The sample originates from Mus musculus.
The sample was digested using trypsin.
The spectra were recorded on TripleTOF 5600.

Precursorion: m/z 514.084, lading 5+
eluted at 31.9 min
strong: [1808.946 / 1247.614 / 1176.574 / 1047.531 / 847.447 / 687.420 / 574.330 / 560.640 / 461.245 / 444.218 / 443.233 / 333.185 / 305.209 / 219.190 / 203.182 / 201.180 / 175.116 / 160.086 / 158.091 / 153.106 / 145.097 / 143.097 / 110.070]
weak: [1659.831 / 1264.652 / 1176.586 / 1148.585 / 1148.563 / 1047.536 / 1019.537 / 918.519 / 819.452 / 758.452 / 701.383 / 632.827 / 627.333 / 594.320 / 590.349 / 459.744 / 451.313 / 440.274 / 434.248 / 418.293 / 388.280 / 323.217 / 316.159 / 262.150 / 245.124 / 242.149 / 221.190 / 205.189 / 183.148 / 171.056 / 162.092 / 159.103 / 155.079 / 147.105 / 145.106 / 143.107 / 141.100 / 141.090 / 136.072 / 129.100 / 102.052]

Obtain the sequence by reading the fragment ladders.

The precursor sits at m/z 514.084 with charge 5+, so the neutral mass is 2565.384 Da.

Stepping through the y ions from the C-terminus, beginning from water plus a proton (19.018):
y1 175.116: +156.098 = R
y2 262.150: +87.034 = S
y3 333.185: +71.035 = A
y4 461.245: +128.060 = Q
y5 574.330: +113.085 = L/I
y6 687.420: +113.090 = L/I
y7 758.452: +71.032 = A
Between the last y ion and the whole peptide (MH+): 1807.94 = a gap (residues unknown)

From a start of one proton (1.007), the b ions read from the N-terminal end:
b1 434.248: +433.241 = E with the terminal +304.21
b2 590.349: +156.101 = R
b4 847.447: +257.098 = a gap that may be A + W, or C(+57.02) + P, or E + Q (this step gives no order)
b6 1047.536: +200.089 = a gap that may be A + E (this step gives no order)
b7 1176.574: +129.038 = E
b8 1247.614: +71.040 = A
b10 1808.946: +561.332 = a gap that may be E + K(+304.21) (this step gives no order)

These steps get as far as (+304.21)-ER(257.098 Da)(200.089 Da)EA(561.332 Da)ALLQASR, leaving the gaps open. Any L could be I.

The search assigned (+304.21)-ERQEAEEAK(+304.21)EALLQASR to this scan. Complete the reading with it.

The gap of 257.098 is QE, calculated 257.101.
The gap of 200.089 is AE, calculated 200.080.
The gap of 561.332 is K(+304.21)E, calculated 561.343.
Peptide mass: 2565.397 Da (calculated).

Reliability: 99%
Annotated peaks: 158.091: y1-NH3; 175.116: y1; 242.149: int. LQ; 245.124: y2-NH3; 262.150: y2; 305.209: whole tag; 316.159: y3-NH3; 333.185: y3; 434.248: b1; 443.233: y4-H2O; 444.218: y4-NH3; 459.744: b5++; 461.245: y4; 560.640: b9+++; 574.330: y5; 590.349: b2; 627.333: b11+++; 687.420: y6; 701.383: b3-NH3; 758.452: y7; 819.452: a4; 847.447: b4; 1019.537: a6; 1047.536: b6; 1148.585: a7; 1176.574: b7; 1247.614: b8; 1808.946: b10